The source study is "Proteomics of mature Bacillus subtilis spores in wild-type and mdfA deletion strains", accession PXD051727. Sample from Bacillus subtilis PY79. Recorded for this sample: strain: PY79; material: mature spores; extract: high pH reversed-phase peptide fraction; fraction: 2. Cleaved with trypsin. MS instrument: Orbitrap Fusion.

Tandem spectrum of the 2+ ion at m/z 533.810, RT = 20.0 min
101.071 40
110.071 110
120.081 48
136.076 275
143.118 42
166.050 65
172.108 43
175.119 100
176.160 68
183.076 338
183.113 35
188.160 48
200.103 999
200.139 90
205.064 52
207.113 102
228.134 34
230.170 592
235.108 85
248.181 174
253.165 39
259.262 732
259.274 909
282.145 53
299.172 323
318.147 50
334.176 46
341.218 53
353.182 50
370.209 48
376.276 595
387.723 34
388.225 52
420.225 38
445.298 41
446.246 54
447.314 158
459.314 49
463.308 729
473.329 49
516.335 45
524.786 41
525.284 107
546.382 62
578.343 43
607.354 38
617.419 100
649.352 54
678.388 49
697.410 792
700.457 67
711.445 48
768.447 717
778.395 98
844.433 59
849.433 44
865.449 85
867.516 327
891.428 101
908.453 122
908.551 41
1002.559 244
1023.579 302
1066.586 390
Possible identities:
1) AQVAYASK(tmt) 98%
Modified residues: a TMT 6/10/11-plex tag on K8
Chemical formula: C45[13C]4H80N11[15N]O14
Monoisotopic mass: 1065.6021 Da
Bonds covered: 5 of 7
From protein: Diaminopimelate decarboxylase (lysA, P23630)
Taxon: Bacillus subtilis
Observed mass: 1065.605 Da
Fragment annotation: y1 = 376.276, y2 = 463.308, y4 = 697.410, y5 = 768.447, y6 = 867.516, b2 = 200.103, b3 = 299.172, b4 = 370.209, y2-H2O = 445.298, y3-H2O = 516.335, b2-NH3 = 183.076, b3-NH3 = 282.145, b4-NH3 = 353.182, a2 = 172.108, internal QV-CO = 200.139, internal AY-CO = 207.113, internal QV = 228.134, internal AY = 235.108, internal VAY = 334.176, Imm-Q = 101.071, Imm-Y = 136.076, tag ion = 230.170